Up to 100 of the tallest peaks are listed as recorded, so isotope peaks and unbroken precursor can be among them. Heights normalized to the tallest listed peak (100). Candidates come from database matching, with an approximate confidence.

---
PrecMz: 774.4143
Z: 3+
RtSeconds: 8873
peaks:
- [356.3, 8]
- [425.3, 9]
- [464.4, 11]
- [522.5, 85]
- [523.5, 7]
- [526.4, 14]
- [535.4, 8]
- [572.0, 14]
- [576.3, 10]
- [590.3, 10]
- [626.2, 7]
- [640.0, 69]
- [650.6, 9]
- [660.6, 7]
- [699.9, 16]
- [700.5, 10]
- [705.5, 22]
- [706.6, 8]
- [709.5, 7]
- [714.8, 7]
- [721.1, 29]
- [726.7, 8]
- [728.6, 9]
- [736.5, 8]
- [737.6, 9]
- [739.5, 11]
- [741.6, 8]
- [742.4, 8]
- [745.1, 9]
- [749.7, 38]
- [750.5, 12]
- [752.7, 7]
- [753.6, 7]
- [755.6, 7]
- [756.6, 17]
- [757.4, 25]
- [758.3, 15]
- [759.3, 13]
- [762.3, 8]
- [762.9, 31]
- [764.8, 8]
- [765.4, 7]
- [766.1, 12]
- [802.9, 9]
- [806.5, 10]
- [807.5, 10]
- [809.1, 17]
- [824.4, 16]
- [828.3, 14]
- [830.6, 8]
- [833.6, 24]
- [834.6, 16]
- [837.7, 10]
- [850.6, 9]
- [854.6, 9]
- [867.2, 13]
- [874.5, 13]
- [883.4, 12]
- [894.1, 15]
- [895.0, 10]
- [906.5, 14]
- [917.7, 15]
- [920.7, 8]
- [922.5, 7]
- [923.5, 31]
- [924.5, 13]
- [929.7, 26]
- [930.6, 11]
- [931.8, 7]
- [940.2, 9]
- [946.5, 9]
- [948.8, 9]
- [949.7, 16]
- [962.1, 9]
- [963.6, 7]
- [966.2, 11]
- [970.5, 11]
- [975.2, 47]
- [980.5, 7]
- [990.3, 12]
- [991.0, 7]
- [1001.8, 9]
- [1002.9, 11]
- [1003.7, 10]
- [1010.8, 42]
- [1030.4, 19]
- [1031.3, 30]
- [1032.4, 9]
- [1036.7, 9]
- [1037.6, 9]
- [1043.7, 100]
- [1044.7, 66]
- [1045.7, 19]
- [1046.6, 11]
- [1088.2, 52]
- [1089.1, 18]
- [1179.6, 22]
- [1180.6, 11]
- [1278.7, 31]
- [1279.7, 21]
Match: NFYGGN(+0.98)GIVGAQVPLGAGIAFGLK [probable]
Elemental formula: C108H165N27O30
Precursor mass error: -0.2 ppm
Share of listed intensity explained: 47%
Bond coverage: 14 of 23
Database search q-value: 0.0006
Observed mass: 2320.221 Da
Fragment matches:
mz,ion
356.3,b7++
425.3,b3
464.4,y4
522.5,y11++
535.4,y5
572.0,y12++
590.3,b12++
640.0,b13++
705.5,y7
706.6,y7 13C
745.1,b15++
749.7,y16++
809.1,b17++
824.4,b8
833.6,y9
837.7,b18++
894.1,b19++
923.5,b9
924.5,b9 13C
929.7,b20++
946.5,y10
963.6,b10-NH3
980.5,b10
1043.7,y11
1044.7,y11 13C
1088.2,b23++
1179.6,b12
1180.6,b12 13C
1278.7,b13
1279.7,b13 13C

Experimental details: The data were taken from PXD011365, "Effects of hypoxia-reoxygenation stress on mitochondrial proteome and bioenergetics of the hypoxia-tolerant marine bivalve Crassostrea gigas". The analysed material came from Magallana gigas. Conditions of this sample: material: gill mitochondria; extract: phosphoprotein-enriched mitochondrial proteins. For digestion, trypsin was used. Ions fragmented via CID. Fragment m/z values are accurate only to about 0.5.